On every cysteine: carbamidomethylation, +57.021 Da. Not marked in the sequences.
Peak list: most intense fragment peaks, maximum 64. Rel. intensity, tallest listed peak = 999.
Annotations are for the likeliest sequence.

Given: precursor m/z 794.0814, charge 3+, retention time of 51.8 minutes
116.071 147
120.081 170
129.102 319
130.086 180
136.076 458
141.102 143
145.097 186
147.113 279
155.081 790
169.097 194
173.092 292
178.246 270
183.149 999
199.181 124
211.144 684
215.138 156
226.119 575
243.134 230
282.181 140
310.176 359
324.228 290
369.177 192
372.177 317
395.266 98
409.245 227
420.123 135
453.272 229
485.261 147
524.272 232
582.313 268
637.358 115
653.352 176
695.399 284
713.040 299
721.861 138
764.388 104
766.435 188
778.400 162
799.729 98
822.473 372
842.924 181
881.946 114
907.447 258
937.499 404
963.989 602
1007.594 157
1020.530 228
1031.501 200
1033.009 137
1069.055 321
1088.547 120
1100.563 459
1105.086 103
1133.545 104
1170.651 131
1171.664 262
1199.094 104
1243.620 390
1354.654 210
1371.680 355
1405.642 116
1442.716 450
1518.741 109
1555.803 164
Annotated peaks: 147.113 [y1 +K], 310.176 [y2 +Y], 409.245 [y3 +V], 524.272 [y4 +D], 637.358 [y5 +I], 822.473 [y7 +GK], 937.499 [y8 +D], 1100.563 [y9 +Y], 1243.620 [y10 +E[Methyl]], 1371.680 [y11 +Q], 1442.716 [y12 +A], 721.861 [y12 2+], 1555.803 [y13 +I], 778.400 [y13 2+], 842.924 [y14 2+ +E], 907.447 [y15 2+ +E], 963.989 [y16 2+ +L], 1020.530 [y17 2+ +I], 1069.055 [y18 2+ +P], 713.040 [y18 3+], 173.092 [b2 +AT], 129.102 [y1-H2O], 130.086 [y1-NH3], 1354.654 [y11-NH3], 155.081 [b2-H2O], 226.119 [b3-H2O], 145.097 [a2], 141.102 [AP-CO internal], 169.097 [AP internal], 183.149 [PI-CO internal], 211.144 [PI internal], 215.138 [LE-CO internal], 243.134 [LE internal], 282.181 [API internal], 324.228 [PIL internal], 372.177 [LEE internal], 395.266 [APIL internal], 453.272 [PILE internal], 485.261 [ILEE internal], 582.313 [PILEE internal], 695.399 [PILEEI internal], 136.076 [imm(Y)]
Top candidate: ATAPILEEIAQE[Methyl]YDGKIDVYK (confidence 0.90)
Formula: C108H170N24O36 | Theoretical neutral mass: 2379.2210 Da | Mass error: +0.6 ppm | Matched intensity: 80% | Bonds covered: 18 of 20 | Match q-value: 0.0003 | Protein: Thioredoxin (trxA, A0A2G8I7N2) | Protein positions: 89-109

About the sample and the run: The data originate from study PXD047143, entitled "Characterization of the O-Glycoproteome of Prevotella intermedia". Biological source: Prevotella intermedia ATCC 25611 = DSM 20706. Sample details: strain: ATCC 25611. For digestion, trypsin was used. Instrument = Orbitrap Fusion Lumos.